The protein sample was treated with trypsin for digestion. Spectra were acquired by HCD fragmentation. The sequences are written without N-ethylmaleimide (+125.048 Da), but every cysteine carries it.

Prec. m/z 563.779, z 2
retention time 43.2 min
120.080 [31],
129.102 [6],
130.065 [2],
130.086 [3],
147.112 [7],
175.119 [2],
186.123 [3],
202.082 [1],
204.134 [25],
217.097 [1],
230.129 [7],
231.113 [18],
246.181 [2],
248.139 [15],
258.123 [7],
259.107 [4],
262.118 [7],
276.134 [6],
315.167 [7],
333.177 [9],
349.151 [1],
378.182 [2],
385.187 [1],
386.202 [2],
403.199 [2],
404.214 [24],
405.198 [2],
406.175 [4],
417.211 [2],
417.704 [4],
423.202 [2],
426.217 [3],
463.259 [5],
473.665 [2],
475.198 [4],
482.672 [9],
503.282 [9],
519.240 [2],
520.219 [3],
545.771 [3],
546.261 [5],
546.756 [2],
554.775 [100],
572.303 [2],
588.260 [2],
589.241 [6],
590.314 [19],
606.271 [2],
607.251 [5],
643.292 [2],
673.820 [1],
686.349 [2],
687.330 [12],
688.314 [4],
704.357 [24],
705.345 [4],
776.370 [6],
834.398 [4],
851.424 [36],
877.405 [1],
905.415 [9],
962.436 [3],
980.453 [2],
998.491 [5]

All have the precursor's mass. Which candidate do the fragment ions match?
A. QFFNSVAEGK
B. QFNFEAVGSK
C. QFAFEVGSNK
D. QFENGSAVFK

A fits best.

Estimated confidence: 99%
Peak annotations:
120.080 → imm F
129.102 → y1-18
130.086 → y1-17
147.112 → y1
186.123 → y2-18
202.082 → int NS
204.134 → y2
248.139 → a2
258.123 → b2-18
259.107 → b2-17
262.118 → int FN
276.134 → b2
315.167 → y3-18
333.177 → y3
349.151 → int FNS
386.202 → y4-18
404.214 → y4
406.175 → b3-17
417.211 → y8-18^2+
417.704 → y8-17^2+
423.202 → b3
426.217 → y8^2+
503.282 → y5
519.240 → b4-18
520.219 → b4-17
554.775 → precursor-18^2+
572.303 → y6-18
590.314 → y6
606.271 → b5-18
607.251 → b5-17
686.349 → y7-18
687.330 → y7-17
704.357 → y7
776.370 → b7-18
834.398 → y8-17
851.424 → y8
905.415 → b8-18
962.436 → b9-18
980.453 → b9
998.491 → y9